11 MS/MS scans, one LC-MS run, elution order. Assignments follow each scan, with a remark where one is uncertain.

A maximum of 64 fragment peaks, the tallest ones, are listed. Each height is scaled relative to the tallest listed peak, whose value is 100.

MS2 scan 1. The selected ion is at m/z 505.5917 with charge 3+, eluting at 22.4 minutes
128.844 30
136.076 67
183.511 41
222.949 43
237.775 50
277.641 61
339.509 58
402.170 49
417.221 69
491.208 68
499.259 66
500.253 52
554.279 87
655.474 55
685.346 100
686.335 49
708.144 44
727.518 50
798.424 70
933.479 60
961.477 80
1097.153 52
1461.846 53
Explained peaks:
417.221: y4
554.279: y5
277.641: y5(2+)
499.259: b4
685.346: b5
798.424: b6
961.477: b7
136.076: imm Y
Proposed peptide: RNVEWLYHNGAR, 0.90
Monoisotopic mass: 1513.7538 Da
Matched intensity: 44%

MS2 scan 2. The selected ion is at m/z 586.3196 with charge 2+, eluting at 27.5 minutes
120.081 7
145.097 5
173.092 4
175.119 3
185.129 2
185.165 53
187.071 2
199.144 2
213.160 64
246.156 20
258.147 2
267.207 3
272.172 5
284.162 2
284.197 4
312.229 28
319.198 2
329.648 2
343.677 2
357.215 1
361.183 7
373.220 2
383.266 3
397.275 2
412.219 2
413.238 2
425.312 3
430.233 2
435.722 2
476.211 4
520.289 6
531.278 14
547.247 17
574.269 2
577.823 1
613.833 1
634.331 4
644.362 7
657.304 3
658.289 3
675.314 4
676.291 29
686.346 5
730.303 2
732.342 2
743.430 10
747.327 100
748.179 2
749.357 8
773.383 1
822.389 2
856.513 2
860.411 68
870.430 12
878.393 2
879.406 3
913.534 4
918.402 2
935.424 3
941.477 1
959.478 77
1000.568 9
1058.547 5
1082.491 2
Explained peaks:
175.119: y1
246.156: y2
361.183: y3
476.211: y4
547.247: y5
676.291: y6
747.327: y7
860.411: y8
959.478: y9
1058.547: y10
213.160: b2
312.229: b3
425.312: b4
730.303: y7-NH3
941.477: y9-H2O
185.165: a2
185.129: int(IA)
187.071: int(AD)
199.144: int(VV)
284.197: int(VIA)
383.266: int(VVIA)
413.238: int(VIAE)
Proposed peptide: LVVIAEADDAR, 0.99
Monoisotopic mass: 1170.6245 Da
Matched intensity: 76%
Likely also present: TASGLVIPDTAK, 2+, precursor 586.83. Ions: b2 173.092, y3 319.198, b5 430.233, y5 531.278, y6 644.362, y7 743.430, y8 856.513, y9 913.534, y10 1000.568

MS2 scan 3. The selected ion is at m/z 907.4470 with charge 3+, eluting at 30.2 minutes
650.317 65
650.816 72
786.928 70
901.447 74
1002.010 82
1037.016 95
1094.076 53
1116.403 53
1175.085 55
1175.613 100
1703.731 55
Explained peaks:
901.447: y17(2+)
1037.016: y20(2+)
1175.085: y22(2+)
Proposed peptide: NQEYLASLGANPIDHSVDHQEALAK, 0.60 / something else, 0.40

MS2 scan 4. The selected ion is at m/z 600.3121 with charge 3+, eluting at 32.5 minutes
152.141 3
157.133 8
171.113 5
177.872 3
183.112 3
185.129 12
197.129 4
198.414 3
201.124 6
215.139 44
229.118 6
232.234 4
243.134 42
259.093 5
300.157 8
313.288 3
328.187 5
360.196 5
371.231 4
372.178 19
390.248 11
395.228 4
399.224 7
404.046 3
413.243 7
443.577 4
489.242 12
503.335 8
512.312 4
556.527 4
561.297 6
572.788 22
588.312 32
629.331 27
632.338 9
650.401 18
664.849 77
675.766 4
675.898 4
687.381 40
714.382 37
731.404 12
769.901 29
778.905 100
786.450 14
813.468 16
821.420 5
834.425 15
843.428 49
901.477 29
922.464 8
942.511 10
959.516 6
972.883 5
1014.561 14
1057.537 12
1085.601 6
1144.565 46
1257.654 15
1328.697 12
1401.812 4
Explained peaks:
390.248: y3
503.335: y4
650.401: y5
813.468: y6
942.511: y7
1057.537: y8
1144.565: y9
572.788: y9(2+)
1257.654: y10
629.331: y10(2+)
1328.697: y11
664.849: y11(2+)
714.382: y12(2+)
778.905: y13(2+)
843.428: y14(2+)
243.134: b2
372.178: b3
769.901: y13-H2O(2+)
834.425: y14-H2O(2+)
215.139: a2
171.113: int(VA)
201.124: int(LS)
229.118: int(EV)
259.093: int(EE)
300.157: int(EVA)
371.231: int(VALS)
Proposed peptide: LEEVALSDEYFISRK, 0.99
Monoisotopic mass: 1797.9149 Da
Matched intensity: 68%
Likely also present: LALDVVVEQGR, 2+, precursor 599.84. Ions: b2 185.129, b4 413.243, y4 489.242, b5 512.312, y5 588.312, y6 687.381, y7 786.450, y8 901.477, y9 1014.561, y10 1085.601

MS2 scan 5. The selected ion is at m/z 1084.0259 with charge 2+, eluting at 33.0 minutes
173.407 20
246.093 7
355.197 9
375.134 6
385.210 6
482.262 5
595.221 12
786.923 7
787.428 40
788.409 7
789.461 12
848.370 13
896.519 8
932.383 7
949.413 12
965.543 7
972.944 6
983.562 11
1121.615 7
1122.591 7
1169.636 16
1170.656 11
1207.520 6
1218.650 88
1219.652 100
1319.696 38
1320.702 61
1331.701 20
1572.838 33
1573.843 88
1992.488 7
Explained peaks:
789.461: y7
1218.650: y12
1319.696: y13
1572.838: y16
786.923: y16(2+)
595.221: b5
848.370: b8
949.413: b9
932.383: b9-NH3
355.197: int(PGVT)
375.134: int(MNE)
1219.652: y12 M+1
1320.702: y13 M+1
Proposed peptide: GYMNEPGVTPGSSTPTFVAVR, 0.90
Monoisotopic mass: 2166.0416 Da
Matched intensity: 59%

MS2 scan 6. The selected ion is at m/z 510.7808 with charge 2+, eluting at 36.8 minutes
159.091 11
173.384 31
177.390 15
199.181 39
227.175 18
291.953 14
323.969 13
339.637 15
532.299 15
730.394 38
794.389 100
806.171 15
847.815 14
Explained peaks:
532.299: y4
794.389: y6
227.175: b2
199.181: a2
Proposed peptide: LLDFM(ox)PIR, 0.90
Monoisotopic mass: 1019.5474 Da
Matched intensity: 51%

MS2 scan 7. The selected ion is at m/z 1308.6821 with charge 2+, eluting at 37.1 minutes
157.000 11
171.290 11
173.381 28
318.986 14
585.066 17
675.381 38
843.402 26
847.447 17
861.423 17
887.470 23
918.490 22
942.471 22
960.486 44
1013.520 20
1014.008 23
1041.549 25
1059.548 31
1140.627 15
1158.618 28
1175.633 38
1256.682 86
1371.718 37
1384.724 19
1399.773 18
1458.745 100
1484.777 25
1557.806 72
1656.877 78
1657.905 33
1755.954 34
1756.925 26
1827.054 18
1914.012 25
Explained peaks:
847.447: y9
918.490: y10
1256.682: y13
1371.718: y14
1458.745: y15
1557.806: y16
1656.877: y17
1755.954: y18
1914.012: y20
861.423: b10
960.486: b11
1059.548: b12
1158.618: b13
843.402: b10-H2O
942.471: b11-H2O
1041.549: b12-H2O
1140.627: b13-H2O
Proposed peptide: TGLAMGATSAVVVSDPQLAGADALTTAK, 0.90
Monoisotopic mass: 2615.3476 Da
Matched intensity: 65%

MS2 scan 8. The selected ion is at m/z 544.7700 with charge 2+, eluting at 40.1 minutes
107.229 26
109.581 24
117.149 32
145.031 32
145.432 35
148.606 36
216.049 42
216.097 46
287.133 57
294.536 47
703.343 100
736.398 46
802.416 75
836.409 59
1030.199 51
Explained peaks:
703.343: y7
802.416: y8
216.097: b2
287.133: b3
Proposed peptide: TNAVDGAADVR, 0.90
Monoisotopic mass: 1087.5258 Da
Matched intensity: 39%

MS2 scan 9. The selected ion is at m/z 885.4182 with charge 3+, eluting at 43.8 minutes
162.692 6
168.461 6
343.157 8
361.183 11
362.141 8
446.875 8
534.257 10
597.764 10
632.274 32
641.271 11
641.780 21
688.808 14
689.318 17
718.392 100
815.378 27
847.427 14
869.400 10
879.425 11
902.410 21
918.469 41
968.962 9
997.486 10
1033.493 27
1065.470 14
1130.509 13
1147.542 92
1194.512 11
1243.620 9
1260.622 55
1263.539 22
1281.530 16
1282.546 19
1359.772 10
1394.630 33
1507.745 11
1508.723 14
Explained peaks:
361.183: y3
718.392: y6
847.427: y7
918.469: y8
1033.493: y9
1147.542: y10
1260.622: y11
815.378: b7
902.410: b8
1065.470: b9
1194.512: b10
597.764: b10(2+)
1281.530: b11
641.271: b11(2+)
1394.630: b12
1130.509: y10-NH3
1263.539: b11-H2O
632.274: b11-H2O(2+)
688.808: b12-H2O(2+)
879.425: precursor-H2O(3+)
Proposed peptide: SPRDDMLSYESLINDAEPFLGER, 0.99
Monoisotopic mass: 2653.2330 Da
Matched intensity: 77%

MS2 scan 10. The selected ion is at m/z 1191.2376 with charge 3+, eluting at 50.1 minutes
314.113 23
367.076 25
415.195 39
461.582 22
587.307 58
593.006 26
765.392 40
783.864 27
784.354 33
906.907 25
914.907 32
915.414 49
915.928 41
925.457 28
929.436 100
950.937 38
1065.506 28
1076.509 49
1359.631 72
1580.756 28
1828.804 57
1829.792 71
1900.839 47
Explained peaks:
929.436: y8
1076.509: y9
1359.631: y11
1828.804: y15
914.907: y15(2+)
415.195: b4
765.392: b8-H2O
915.414: y15(2+) M+1
Proposed peptide: (pyro)-QVGFPATVSTPYINTIAPENEPWFPGDEQVER, 0.60 / something else, 0.40

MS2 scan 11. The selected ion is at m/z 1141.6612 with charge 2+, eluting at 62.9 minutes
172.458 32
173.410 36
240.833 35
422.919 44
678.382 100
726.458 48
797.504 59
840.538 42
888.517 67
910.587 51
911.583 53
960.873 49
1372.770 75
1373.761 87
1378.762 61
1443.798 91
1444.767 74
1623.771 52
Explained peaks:
678.382: y6
888.517: y8
1372.770: y12
1443.798: y13
726.458: b7
910.587: b9
911.583: b9 M+1
Proposed peptide: LIPLFAALALQDQPLPLYASK, 0.90
Monoisotopic mass: 2281.3086 Da
Matched intensity: 46%

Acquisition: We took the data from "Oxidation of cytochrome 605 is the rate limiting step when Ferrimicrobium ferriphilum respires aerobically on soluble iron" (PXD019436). The material is from Ferrimicrobium acidiphilum DSM 19497. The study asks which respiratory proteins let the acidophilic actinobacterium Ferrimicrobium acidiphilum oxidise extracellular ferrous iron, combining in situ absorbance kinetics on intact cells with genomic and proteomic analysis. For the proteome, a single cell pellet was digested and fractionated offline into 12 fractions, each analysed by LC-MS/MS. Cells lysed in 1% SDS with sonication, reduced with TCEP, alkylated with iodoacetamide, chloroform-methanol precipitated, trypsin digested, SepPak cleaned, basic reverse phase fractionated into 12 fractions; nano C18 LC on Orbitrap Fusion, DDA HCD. Experimental condition: strain: DSM 19497; material: cells. Peptides were generated by digestion with trypsin. Which instrument and fragmentation? Orbitrap Fusion and HCD.